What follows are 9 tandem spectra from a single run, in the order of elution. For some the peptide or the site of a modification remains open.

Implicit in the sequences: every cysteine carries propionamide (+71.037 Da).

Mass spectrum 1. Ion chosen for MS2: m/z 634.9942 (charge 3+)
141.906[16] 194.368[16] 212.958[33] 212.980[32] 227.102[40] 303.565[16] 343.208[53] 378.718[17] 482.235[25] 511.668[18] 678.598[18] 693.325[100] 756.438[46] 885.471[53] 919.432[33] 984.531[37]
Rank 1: [Formyl]-ARPEPNPEVEGDLKPAR
Estimated confidence: 35%
Competing matches: something else (65%)
Interpreted peaks: 227.102 [internal PE]; 343.208 [y_3]; 378.718 [y_7(2+)]; 482.235 [b_4]; 693.325 [b_6]; 756.438 [y_7]; 885.471 [y_8]; 919.432 [b_8]; 984.531 [y_9]

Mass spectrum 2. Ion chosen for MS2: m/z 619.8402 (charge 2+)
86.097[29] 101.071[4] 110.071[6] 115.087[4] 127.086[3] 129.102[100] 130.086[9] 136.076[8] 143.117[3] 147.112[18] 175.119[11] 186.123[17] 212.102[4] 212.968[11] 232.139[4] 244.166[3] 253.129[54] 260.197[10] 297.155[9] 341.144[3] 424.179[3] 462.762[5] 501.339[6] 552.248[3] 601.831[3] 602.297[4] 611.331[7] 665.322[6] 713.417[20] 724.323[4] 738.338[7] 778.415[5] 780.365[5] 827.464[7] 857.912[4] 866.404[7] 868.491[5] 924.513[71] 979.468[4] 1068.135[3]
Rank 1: [Formyl]-TGKPNPDQLLK
Estimated confidence: 85%
Competing matches: something else (15%)
Calculated monoisotopic mass: 1237.6667 Da | Protein's organism: Bos taurus
Interpreted peaks: 86.097 [immonium L/I]; 101.071 [immonium Q]; 129.102 [y_1-H2O]; 130.086 [y_1-NH3]; 147.112 [y_1]; 186.123 [internal GK]; 212.102 [internal PN]; 260.197 [y_2]; 297.155 [b_3-H2O]; 341.144 [internal PDQ]; 424.179 [internal PNPD]; 462.762 [y_8(2+)]; 501.339 [y_4]; 611.331 [prec-NH3(2+)]; 665.322 [internal PNPDQL]; 713.417 [y_6]; 738.338 [b_7]; 827.464 [y_7]; 866.404 [b_8]; 924.513 [y_8]; 979.468 [b_9]

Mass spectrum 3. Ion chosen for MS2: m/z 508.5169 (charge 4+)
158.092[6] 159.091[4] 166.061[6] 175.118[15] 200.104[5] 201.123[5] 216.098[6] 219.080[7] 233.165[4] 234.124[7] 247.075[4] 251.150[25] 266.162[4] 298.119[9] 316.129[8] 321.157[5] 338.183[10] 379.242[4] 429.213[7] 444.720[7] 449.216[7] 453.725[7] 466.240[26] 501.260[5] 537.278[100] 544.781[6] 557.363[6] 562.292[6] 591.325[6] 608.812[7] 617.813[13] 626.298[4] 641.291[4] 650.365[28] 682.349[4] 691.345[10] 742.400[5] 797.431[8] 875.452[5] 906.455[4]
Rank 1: IHKPDPW[Dioxidation]LSQFLAQYR
Estimated confidence: 85%
Competing matches: something else (15%)
Calculated monoisotopic mass: 2030.0374 Da | Protein's organism: Bos taurus
Interpreted peaks: 158.092 [y_1-NH3]; 159.091 [immonium W]; 175.118 [y_1]; 200.104 [internal AQ]; 201.123 [internal LS]; 216.098 [internal SQ]; 251.150 [b_2]; 266.162 [internal HK]; 316.129 [internal PW[Dioxidation]]; 321.157 [y_2-NH3]; 338.183 [y_2]; 379.242 [b_3]; 429.213 [internal PW[Dioxidation]L]; 444.720 [b_7-H2O(2+)]; 449.216 [y_3-NH3]; 453.725 [b_7(2+)]; 466.240 [y_3]; 501.260 [b_8-H2O(2+)]; 537.278 [y_4]; 544.781 [b_9-H2O(2+)]; 591.325 [b_5]; 608.812 [b_10-H2O(2+)]; 617.813 [b_10(2+)]; 641.291 [internal PDPW[Dioxidation]L]; 650.365 [y_5]; 682.349 [b_11-H2O(2+)]; 691.345 [b_11(2+)]; 797.431 [y_6]; 906.455 [b_7]

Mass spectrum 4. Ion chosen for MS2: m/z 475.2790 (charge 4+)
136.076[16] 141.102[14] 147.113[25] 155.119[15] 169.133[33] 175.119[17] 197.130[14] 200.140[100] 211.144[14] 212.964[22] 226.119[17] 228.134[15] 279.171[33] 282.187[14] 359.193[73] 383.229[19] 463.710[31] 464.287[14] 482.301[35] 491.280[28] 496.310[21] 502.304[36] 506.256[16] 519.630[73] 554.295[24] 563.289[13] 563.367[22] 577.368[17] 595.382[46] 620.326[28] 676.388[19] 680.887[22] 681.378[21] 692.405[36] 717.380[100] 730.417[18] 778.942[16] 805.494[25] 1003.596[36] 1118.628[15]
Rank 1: NIIPVNKDPTLEFLRK via the M+1 peak
Estimated confidence: 99%
Calculated monoisotopic mass: 1896.0833 Da | Protein's organism: Bos taurus
Interpreted peaks: 147.113 [y_1]; 200.140 [a_2]; 228.134 [b_2]; 282.187 [y_4(2+)]; 502.304 [y_8(2+)]; 519.630 [y_13(3+)]; 554.295 [internal PVNKD]; 563.367 [y_4]; 680.887 [y_11(2+)]; 692.405 [y_5]; 730.417 [y_12(2+)]; 778.942 [y_13(2+)]; 805.494 [y_6]; 1003.596 [y_8]; 1118.628 [y_9]

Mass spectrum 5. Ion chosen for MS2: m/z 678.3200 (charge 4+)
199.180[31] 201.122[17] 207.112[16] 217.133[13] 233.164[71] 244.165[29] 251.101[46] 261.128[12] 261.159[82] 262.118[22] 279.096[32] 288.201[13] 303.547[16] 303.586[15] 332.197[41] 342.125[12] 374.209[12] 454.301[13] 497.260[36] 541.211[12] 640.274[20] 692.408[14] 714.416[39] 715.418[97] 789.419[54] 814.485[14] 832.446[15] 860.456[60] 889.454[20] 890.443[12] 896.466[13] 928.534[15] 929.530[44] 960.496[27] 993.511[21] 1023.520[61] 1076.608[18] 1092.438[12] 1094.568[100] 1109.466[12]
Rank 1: QWGHNELDEPFFTNPGM[Oxidation]YQIIR via the M+2 peak
Estimated confidence: 55%
Competing matches: something else (45%)
Interpreted peaks: 288.201 [y_2]; 497.260 [y_8(2+)]; 692.408 [y_5]; 896.466 [y_7]; 993.511 [y_8]; 1092.438 [b_9-NH3]; 1109.466 [b_9]

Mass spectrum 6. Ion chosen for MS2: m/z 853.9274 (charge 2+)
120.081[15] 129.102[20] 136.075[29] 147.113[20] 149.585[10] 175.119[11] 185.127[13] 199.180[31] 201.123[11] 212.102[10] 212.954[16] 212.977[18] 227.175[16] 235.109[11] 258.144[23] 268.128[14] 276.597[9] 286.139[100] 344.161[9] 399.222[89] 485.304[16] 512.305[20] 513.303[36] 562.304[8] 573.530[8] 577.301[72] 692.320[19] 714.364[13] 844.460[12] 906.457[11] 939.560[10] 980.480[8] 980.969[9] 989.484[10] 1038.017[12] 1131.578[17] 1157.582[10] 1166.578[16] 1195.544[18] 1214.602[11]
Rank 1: [Formyl]-GSLLIDSSTIDPM[Oxidation]VSK
Estimated confidence: 90%
Calculated monoisotopic mass: 1705.8444 Da | Protein's organism: Bos taurus
Interpreted peaks: 129.102 [y_1-H2O]; 147.113 [y_1]; 199.180 [internal LL-CO]; 201.123 [internal SL]; 227.175 [internal LL]; 258.144 [a_3]; 268.128 [b_3-H2O]; 286.139 [b_3]; 344.161 [internal PM[Oxidation]V]; 399.222 [b_4]; 512.305 [b_5]; 513.303 [y_5-CH4SO]; 577.301 [y_5]; 692.320 [y_6]; 714.364 [b_7]; 906.457 [y_8]; 1195.544 [y_11]

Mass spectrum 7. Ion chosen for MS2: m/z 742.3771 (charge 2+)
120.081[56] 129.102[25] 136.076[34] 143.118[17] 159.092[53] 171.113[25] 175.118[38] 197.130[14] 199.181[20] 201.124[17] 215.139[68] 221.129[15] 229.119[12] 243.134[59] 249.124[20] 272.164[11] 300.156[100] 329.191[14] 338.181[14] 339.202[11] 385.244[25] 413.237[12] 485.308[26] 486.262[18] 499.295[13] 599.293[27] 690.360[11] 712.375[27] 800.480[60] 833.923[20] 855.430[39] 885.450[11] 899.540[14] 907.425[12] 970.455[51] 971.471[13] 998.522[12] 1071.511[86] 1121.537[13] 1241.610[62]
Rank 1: LEGLTDE[Methyl]INFYR
Estimated confidence: 90%
Calculated monoisotopic mass: 1482.7355 Da
Interpreted peaks: 120.081 [immonium F]; 136.076 [immonium Y]; 143.118 [internal GL-CO]; 171.113 [internal GL]; 175.118 [y_1]; 215.139 [a_2]; 243.134 [b_2]; 272.164 [a_3]; 300.156 [b_3]; 338.181 [y_2]; 385.244 [a_4]; 413.237 [b_4]; 599.293 [y_4]; 712.375 [y_5]; 855.430 [y_6]; 885.450 [b_8]; 970.455 [y_7]; 1071.511 [y_8]; 1241.610 [y_10]

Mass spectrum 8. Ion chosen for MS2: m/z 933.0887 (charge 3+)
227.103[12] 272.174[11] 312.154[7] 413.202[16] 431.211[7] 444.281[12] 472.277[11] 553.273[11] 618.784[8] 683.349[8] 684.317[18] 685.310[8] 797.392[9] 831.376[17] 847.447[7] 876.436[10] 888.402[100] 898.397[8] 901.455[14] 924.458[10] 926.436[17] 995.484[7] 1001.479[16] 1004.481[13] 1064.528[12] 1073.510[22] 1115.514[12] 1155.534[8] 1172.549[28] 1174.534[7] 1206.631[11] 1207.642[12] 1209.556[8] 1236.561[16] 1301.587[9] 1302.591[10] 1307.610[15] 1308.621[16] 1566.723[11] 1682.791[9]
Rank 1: FGDIHINEFYASTEGNIGFMNYTR via the M+1 peak
Estimated confidence: 90%
Calculated monoisotopic mass: 2795.2650 Da | Protein's organism: Bos taurus
Interpreted peaks: 553.273 [y_4]; 618.784 [b_10(2+)]; 683.349 [b_6]; 684.317 [y_5]; 797.392 [b_7]; 831.376 [y_6]; 888.402 [y_7]; 898.397 [b_16(2+)]; 926.436 [b_8]; 1001.479 [y_8]; 1073.510 [b_9]; 1115.514 [y_9]; 1155.534 [y_10-NH3]; 1172.549 [y_10]; 1236.561 [b_10]; 1301.587 [y_11]; 1302.591 [b_23-H2O(2+)]; 1307.610 [b_11]; 1308.621 [b_11 13C]

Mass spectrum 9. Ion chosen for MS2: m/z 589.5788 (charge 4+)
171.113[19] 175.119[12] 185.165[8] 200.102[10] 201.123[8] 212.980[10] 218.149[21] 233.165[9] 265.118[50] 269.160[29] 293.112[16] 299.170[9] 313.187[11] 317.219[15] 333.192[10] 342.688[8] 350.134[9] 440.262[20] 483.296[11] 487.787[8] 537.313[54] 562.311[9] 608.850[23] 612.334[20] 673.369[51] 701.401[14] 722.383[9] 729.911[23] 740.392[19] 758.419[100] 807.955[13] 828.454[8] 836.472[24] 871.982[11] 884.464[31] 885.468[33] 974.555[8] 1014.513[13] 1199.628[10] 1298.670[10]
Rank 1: VAGALAEAGVGLEEITDRVSVVAK via the M+1 peak
Estimated confidence: 99%
Calculated monoisotopic mass: 2353.2853 Da | Protein's organism: Bos taurus
Interpreted peaks: 171.113 [b_2]; 200.102 [internal AGA]; 201.123 [y_2-NH3]; 218.149 [y_2]; 299.170 [b_4]; 313.187 [internal AGAL]; 317.219 [y_3]; 483.296 [b_6]; 487.787 [y_9(2+)]; 608.850 [y_11(2+)]; 612.334 [b_7]; 673.369 [y_12(2+)]; 722.383 [b_9-H2O]; 729.911 [y_13(2+)]; 740.392 [b_9]; 758.419 [y_14(2+)]; 807.955 [y_15(2+)]; 836.472 [y_16(2+)]; 871.982 [y_17(2+)]; 974.555 [y_9]

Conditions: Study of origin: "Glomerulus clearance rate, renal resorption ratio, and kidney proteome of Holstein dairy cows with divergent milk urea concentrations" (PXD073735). Sample: Bos taurus. Experimental condition: strain: German Holstein; material: kidney cortex and medulla; medium: total mixed ration, 15% crude protein. For digestion, trypsin was used. Mass spectrometer: Q Exactive HF.